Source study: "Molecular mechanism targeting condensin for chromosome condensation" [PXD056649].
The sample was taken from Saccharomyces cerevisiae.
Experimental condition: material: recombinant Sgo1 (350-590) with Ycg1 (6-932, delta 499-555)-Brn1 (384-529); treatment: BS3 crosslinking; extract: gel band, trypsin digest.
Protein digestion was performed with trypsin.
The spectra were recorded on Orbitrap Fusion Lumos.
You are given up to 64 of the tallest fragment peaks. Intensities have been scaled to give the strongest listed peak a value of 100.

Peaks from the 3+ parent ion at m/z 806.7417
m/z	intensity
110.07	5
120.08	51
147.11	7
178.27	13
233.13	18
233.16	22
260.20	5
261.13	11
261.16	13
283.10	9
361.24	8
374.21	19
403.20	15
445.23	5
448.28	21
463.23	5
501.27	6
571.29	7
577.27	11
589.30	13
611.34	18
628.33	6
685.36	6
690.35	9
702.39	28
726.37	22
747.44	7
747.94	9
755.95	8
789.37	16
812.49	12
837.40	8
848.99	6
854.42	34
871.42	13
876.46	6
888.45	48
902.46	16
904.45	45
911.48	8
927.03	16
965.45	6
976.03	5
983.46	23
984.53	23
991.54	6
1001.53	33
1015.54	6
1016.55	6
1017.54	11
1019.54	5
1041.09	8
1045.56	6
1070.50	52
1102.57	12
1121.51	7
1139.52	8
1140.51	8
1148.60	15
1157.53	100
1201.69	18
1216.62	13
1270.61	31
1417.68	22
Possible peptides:
#1 M[Oxidation]IITNIN[Deamidated]AIFLSSEQDYSTLK (90%)
Molecular formula: C107H172N24O37S; Precursor error: -0.1 ppm; Explained intensity: 65%; Backbone bonds with an ion: 17 of 20; Protein's organism: Saccharomyces cerevisiae; Stretches of unproven order: M1-I2, T4-N5, N7-A8
Fragment assignments:
* 147.11 = y1
* 260.20 = y2
* 361.24 = y3
* 448.28 = y4
* 611.34 = y5
* 726.37 = y6
* 854.42 = y7
* 983.46 = y8
* 1070.50 = y9
* 1157.53 = y10
* 1270.61 = y11
* 1417.68 = y12
* 261.13 = b2
* 374.21 = b3
* 589.30 = b5
* 702.39 = b6
* 888.45 = b8
* 1001.53 = b9
* 1148.60 = b10
* 837.40 = y7-NH3
* 965.45 = y8-H2O
* 1139.52 = y10-H2O
* 1140.51 = y10-NH3
* 571.29 = b5-H2O
* 685.36 = b6-NH3
* 871.42 = b8-NH3
* 233.13 = a2
* 233.16 = internal IF-CO
* 261.16 = internal IF
* 120.08 = Imm-F